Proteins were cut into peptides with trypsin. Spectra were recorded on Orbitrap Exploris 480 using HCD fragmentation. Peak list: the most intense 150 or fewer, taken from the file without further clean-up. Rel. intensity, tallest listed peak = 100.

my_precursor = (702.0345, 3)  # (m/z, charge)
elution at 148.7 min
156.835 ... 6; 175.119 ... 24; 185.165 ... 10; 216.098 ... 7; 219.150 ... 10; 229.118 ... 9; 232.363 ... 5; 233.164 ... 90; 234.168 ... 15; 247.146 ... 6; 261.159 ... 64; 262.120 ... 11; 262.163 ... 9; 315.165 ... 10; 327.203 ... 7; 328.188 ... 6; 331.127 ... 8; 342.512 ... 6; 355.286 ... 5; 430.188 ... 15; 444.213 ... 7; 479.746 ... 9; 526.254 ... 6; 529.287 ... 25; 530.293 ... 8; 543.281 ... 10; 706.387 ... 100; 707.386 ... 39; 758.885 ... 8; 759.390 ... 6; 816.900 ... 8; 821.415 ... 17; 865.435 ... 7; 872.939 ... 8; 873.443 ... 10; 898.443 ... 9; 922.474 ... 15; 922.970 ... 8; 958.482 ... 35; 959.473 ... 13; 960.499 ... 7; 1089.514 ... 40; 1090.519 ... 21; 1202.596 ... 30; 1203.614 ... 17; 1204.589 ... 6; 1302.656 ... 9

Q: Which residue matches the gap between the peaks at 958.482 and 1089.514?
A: Measured gap 131.032 versus residue mass 131.040: a match to methionine (M).

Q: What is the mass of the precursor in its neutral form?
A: Neutral mass: 2103.082 Da; formula: (m/z − 1.00728) × 3.

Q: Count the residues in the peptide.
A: It has 18 residues.

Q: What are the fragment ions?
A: 175.119 [y1], 706.387 [y6], 821.415 [y7], 958.482 [y8], 479.746 [y8^2], 1089.514 [y9], 1202.596 [y10], 758.885 [y13^2], 872.939 [y15^2], 922.474 [y16^2], 261.159 [b2], 233.164 [a2], 216.098 [TN internal], 219.150 [FV-28 internal], 229.118 [LD internal], 247.146 [FV internal], 315.165 [TNV internal], 327.203 [NVL internal], 328.188 [VLD internal], 331.127 [DTN internal], 234.168 [a2 isotope], 262.163 [b2 isotope], 707.386 [y6 isotope], 759.390 [y13^2 isotope], 873.443 [y15^2 isotope], 922.970 [y16^2 isotope], 1090.519 [y9 isotope]

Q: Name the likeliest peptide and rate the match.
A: LFVLDTNVLMHDPSSLFR
Assignment confidence: 99%

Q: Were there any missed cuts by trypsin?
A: Missed cleavages: none.

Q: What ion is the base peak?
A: The signal at m/z 706.387 is annotated y6: the last 6 residues (PSSLFR), charge 1+.

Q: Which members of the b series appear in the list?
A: b2.